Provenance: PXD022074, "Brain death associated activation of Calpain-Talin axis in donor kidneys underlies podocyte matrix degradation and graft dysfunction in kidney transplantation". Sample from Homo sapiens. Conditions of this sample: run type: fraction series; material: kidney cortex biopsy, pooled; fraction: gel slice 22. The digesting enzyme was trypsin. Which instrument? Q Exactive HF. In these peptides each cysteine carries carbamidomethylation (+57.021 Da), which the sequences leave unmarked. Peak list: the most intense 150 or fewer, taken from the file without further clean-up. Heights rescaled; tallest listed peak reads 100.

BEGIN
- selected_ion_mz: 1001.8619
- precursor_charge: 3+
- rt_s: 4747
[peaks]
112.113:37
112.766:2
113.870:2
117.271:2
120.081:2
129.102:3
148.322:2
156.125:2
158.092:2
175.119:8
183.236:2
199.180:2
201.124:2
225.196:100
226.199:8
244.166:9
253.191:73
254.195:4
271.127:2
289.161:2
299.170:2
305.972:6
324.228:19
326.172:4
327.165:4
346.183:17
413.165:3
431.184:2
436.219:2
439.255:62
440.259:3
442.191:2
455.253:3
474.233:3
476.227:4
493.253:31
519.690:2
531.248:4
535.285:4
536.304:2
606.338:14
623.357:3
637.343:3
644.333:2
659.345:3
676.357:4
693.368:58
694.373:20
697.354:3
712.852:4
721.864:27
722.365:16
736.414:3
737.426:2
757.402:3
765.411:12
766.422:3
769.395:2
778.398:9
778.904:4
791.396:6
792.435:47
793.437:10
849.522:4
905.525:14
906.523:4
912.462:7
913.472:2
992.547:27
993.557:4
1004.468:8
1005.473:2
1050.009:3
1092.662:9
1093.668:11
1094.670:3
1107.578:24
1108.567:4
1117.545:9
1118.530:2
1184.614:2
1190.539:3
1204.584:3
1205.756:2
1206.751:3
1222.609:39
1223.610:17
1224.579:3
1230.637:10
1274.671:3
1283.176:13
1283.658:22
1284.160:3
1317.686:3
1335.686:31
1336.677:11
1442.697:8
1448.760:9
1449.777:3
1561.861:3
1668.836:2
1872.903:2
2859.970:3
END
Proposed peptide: [+26.0157]-LLADPTGAFGKETDLLLDDSLVSIFGNR
Confidence: highly likely
Could also be: none found
Mods: an acetaldehyde adduct on the N-terminus
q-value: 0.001
From protein: Peroxiredoxin-5, mitochondrial (PRDX5, P30044)
Interpreted peaks: 112.113 a1, 120.081 imm F, 158.092 y1-17, 175.119 y1, 201.124 int. SL, 225.196 a2, 226.199 a2+i, 253.191 b2, 254.195 b2+i, 289.161 y2, 324.228 b3, 327.165 int. PTGA, 346.183 y3, 439.255 b4, 440.259 b4+i, 474.233 int. PTGAF, 476.227 y4-17, 493.253 y4, 536.304 b5, 606.338 y5, 637.343 b6, 659.345 y12-18^2, 676.357 b7-18, 693.368 y6, 694.373 y6+i, 712.852 b14-18^2, 721.864 b14^2, 722.365 b14^2+i, 765.411 b8, 769.395 b15-18^2, 778.398 b15^2, 778.904 b15^2+i, 792.435 y7, 793.437 y7+i, 905.525 y8, 906.523 y8+i, 992.547 y9, 993.557 y9+i, 1050.009 b20^2, 1107.578 y10, 1204.584 y11-18, 1222.609 y11, 1223.610 y11+i, 1274.671 y24-17^2, 1283.176 y24^2, 1317.686 y12-18, 1335.686 y12, 1442.697 b14, 1448.760 y13, 1561.861 y14